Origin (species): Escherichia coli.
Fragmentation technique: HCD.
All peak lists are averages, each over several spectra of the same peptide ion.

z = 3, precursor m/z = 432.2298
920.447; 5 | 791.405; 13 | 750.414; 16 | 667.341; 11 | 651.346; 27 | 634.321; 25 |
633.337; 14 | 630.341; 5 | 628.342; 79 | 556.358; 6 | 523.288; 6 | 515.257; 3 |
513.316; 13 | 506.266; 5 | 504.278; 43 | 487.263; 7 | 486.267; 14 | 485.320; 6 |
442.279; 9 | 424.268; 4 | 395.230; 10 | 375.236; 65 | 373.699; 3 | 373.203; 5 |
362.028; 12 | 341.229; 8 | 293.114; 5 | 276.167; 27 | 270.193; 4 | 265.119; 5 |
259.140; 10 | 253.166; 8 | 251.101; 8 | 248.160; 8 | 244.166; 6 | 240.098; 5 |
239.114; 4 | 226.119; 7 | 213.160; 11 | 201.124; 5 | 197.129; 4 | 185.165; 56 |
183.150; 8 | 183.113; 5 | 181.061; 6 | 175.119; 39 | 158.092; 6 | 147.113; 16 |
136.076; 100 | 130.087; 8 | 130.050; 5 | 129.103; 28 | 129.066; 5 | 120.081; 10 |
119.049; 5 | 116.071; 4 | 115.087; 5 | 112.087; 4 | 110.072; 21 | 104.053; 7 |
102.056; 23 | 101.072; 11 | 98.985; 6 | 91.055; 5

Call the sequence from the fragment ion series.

The precursor ion at m/z 432.2298 carries charge 3+, so its neutral mass is 1293.668 Da.

y series, reading in from the C-terminus, initial value water plus a proton (19.018):
y1 175.119: +156.101 = R
y2 276.167: +101.048 = T
y3 375.236: +99.069 = V
y4 504.278: +129.042 = E
y5 667.341: +163.063 = Y
From the last y ion to the whole peptide (MH+): 627.33 = an unresolved gap

Starting from a proton (1.007), the b series reads from the N-terminus:
b2 270.193: +269.186 = possibly L/I + R (order not shown)
b3 341.229: +71.036 = A
b4 442.279: +101.050 = T
b5 513.316: +71.037 = A
b6 628.342: +115.026 = D
b7 791.405: +163.063 = Y
b8 920.447: +129.042 = E
Remainder from the last b ion to MH+ minus water: 356.22 = an unresolved gap

From these steps alone: {269.186}ATADYEVTR.

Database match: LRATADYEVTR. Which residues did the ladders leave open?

LR weighs 269.185, for the gap of 269.186.
Whole peptide: calculated 1293.668 Da, measured 1293.668.

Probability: 0.99
Annotation: 175.119 y1, 276.167 y2, 375.236 y3, 504.278 y4, 667.341 y5, 270.193 b2, 341.229 b3, 442.279 b4, 513.316 b5, 628.342 b6, 791.405 b7, 920.447 b8, 158.092 y1-NH3, 259.140 y2-NH3, 486.267 y4-H2O, 253.166 b2-NH3, 424.268 b4-H2O, 485.320 a5, 183.113 int VT-H2O, 201.124 int VT, 265.119 int YE-CO, 293.114 int YE, 102.056 imm E, 112.087 imm R-NH3, 136.076 imm Y, 487.263 y4-H2O 13C